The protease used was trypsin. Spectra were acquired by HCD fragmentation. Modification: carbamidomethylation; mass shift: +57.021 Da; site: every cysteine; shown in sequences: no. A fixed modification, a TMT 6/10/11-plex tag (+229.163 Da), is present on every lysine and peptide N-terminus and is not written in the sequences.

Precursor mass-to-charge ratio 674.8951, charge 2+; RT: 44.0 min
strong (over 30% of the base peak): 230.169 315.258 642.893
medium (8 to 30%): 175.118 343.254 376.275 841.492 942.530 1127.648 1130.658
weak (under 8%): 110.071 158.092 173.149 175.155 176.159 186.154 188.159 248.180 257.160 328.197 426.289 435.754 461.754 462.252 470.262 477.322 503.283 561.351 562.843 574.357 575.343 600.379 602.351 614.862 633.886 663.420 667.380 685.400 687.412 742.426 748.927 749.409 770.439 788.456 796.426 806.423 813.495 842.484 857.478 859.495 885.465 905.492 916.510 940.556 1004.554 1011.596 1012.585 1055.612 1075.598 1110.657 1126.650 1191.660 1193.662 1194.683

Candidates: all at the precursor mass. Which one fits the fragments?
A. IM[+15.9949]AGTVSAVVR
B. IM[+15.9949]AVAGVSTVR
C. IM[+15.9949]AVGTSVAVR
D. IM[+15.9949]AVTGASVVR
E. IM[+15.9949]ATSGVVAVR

E fits best. How many b and y ions match? 6 for A, 5 for B, 7 for C, 5 for D and 11 for E.

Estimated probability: 99%
Peaks accounted for: [(158.09, "y1-NH3"), (175.12, "y1"), (230.17, "cleaved tag"), (257.16, "y2-NH3"), (315.26, "a1"), (328.20, "y3-NH3"), (343.25, "b1"), (426.29, "b2-CH4SO"), (600.38, "y6"), (642.89, "precursor-CH4SO 2+"), (685.40, "b5-CH4SO"), (687.41, "y7"), (742.43, "b6-CH4SO"), (749.41, "b5"), (788.46, "y8"), (806.42, "b6"), (841.49, "y9-H2O"), (859.50, "y9"), (905.49, "b7"), (940.56, "b8-CH4SO"), (942.53, "y10-CH4SO"), (1004.55, "b8"), (1011.60, "b9-CH4SO"), (1075.60, "b9")]